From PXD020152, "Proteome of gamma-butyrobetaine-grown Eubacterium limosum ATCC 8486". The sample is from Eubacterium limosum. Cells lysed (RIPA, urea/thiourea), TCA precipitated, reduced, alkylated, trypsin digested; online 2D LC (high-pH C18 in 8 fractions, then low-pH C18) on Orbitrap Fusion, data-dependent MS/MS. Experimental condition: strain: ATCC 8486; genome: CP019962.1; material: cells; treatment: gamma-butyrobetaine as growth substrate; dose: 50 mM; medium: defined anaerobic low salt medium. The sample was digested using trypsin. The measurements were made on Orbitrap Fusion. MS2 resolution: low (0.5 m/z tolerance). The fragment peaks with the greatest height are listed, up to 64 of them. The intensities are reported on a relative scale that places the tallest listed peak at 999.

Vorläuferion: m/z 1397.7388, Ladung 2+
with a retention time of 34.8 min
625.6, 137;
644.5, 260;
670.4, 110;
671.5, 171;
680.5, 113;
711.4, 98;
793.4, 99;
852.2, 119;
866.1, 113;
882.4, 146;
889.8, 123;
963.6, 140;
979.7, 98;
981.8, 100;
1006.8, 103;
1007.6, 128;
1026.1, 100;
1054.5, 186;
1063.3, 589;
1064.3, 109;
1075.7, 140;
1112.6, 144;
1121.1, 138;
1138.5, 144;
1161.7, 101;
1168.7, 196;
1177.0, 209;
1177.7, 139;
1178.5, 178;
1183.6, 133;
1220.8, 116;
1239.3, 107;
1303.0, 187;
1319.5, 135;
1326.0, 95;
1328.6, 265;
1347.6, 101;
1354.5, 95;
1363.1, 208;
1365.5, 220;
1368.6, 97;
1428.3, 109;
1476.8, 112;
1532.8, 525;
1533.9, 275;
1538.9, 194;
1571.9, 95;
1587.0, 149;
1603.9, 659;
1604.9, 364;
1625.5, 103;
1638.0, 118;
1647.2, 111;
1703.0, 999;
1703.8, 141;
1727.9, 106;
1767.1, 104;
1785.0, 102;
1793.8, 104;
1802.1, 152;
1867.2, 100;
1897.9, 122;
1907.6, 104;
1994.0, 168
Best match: AVEAAIDLPLVVAGC(+57.02)NNAEKDGDLLVK
Reliability: 0.90
PTMs: carbamidomethylation on C15; Formula: C121H204N32O41S; Precursor error: +1.7 ppm; Bonds covered: 7 of 26; Source protein: Acetyl-CoA decarbonylase/synthase complex subunit delta (acsD, A0AAC9QTQ6); Location: 114-140; Species: Eubacterium limosum; Neutral mass: 2793.463 Da
Peak identities:
y16	1703.0
y15	1603.9
y20++	1063.3
y14	1532.8
y15 isotope	1604.9
y14 isotope	1533.9
y6	644.5
y17	1802.1
y16++	852.2
b7	670.4
y19++	1006.8
y17-NH3	1785.0